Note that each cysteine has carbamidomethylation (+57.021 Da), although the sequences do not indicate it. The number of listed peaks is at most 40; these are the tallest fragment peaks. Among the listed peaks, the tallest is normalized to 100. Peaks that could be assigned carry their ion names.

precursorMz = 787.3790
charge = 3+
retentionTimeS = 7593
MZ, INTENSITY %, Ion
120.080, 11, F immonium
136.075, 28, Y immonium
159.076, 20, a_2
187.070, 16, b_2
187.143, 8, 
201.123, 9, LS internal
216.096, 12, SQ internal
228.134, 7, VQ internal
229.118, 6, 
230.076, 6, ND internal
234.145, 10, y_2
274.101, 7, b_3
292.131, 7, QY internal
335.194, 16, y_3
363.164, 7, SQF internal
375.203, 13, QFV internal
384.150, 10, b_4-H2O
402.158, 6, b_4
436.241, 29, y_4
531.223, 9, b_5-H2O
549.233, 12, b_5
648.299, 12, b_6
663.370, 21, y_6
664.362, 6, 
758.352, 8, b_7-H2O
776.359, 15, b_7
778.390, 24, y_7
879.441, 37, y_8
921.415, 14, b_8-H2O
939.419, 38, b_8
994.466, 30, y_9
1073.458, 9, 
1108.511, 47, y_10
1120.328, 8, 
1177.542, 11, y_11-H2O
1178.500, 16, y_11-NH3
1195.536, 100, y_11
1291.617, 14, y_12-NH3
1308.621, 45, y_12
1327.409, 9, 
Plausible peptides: {"DASQFVQYLLSNDTDNLTTSK": "99%"}
Calculated monoisotopic mass: 2359.1179 Da | Precursor mass error: -1.2 ppm | Matched intensity: 93% | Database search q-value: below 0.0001 | Source protein: Aminomethyltransferase (gcvT, P64224) | Residues: 64-84 | Observed mass: 2359.115 Da

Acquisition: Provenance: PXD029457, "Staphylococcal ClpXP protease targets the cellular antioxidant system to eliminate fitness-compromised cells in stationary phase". Source organism: Staphylococcus aureus. Proteins were digested with trypsin. For these measurements the instrument was Orbitrap Fusion Lumos.